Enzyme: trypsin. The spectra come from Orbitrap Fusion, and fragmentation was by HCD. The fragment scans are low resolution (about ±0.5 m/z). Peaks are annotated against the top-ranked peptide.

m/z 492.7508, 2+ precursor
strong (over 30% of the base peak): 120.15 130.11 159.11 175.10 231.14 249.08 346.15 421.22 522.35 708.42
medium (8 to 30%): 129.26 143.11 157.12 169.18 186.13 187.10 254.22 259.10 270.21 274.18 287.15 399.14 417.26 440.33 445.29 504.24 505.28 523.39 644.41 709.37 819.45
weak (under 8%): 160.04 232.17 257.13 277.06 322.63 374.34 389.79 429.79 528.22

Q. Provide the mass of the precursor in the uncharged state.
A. 983.487 Da; that is (m/z − 1.00728) times 2.

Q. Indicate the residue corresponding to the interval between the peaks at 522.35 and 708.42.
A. It works out to 186.07, which fits tryptophan (W) (residue mass 186.08).

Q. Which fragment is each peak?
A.
522.35 y4
159.11 imm W
708.42 y5
421.22 y3
120.15 imm F
249.08 a2
175.10 y1
274.18 y2
523.39 y4+i
709.37 y5+i
259.10 b2-H2O
157.12 y1-H2O
445.29 b3-H2O
505.28 y4-NH3
504.24 y4-H2O
257.13 y2-NH3
277.06 b2

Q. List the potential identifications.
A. EFWTFVR, probability 99%

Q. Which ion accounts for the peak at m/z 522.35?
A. The ion at m/z 522.35 is y4, corresponding to the last 4 residues (TFVR), charge 1+.